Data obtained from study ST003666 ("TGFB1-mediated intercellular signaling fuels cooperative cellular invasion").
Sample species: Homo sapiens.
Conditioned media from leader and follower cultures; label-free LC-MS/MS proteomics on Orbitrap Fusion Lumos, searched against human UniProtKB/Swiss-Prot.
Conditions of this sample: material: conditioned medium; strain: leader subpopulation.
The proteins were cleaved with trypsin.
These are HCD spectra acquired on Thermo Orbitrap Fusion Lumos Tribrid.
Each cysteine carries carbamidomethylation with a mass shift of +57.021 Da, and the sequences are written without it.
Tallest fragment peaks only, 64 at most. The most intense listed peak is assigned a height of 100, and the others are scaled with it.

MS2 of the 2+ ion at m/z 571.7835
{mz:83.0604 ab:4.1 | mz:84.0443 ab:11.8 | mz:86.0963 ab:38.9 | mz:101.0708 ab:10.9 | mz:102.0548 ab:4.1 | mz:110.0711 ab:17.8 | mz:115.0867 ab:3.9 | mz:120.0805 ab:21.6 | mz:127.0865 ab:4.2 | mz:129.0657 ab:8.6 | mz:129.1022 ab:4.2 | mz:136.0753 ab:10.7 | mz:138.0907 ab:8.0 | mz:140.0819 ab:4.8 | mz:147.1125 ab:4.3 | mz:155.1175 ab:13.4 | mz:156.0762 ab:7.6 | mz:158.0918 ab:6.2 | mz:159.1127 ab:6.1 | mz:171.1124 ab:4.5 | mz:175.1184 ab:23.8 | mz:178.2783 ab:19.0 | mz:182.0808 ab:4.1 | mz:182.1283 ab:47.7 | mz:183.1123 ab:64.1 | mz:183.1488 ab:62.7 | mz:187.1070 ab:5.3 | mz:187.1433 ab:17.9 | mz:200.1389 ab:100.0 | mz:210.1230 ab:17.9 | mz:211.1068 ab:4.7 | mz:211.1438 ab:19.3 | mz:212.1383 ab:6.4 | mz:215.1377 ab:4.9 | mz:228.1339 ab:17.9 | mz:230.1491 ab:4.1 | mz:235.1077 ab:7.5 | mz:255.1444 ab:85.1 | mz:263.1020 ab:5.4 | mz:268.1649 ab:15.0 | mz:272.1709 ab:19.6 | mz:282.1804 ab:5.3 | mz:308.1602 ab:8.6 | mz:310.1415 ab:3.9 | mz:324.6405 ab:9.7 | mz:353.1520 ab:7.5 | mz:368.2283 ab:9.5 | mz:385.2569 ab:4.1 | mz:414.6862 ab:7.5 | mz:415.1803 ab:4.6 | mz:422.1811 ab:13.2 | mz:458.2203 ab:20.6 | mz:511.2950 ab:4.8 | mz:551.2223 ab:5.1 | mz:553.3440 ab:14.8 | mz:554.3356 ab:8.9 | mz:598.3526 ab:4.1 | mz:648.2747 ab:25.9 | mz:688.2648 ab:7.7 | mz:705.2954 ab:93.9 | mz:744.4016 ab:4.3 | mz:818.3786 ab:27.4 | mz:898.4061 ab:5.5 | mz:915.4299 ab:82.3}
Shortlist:
* QVPLGPECSR (near certain, 99%)
Molecular formula: C47H79N15O16S; Precursor mass error: -2.2 ppm; Cleavages seen: 7 of 9; Peptide ends: one end was not made by the enzyme
Assignments: y1 175.1184, y3 422.1811, y4 551.2223, y5 648.2747, y5^2+ 324.6405, y6 705.2954, y6^2+ 353.1520, y7 818.3786, y8 915.4299, y8^2+ 458.2203, b2 228.1339, y1-NH3 158.0918, y6-NH3 688.2648, y8-NH3 898.4061, b2-H2O 210.1230, b2-NH3 211.1068, b3-NH3 308.1602, a1 101.0708, a2 200.1389, int(LG) 171.1124, int(PL-CO) 183.1488, int(PL) 211.1438, int(PLG) 268.1649, immonium E-H2O 84.0443, immonium L/I 86.0963, immonium E 102.0548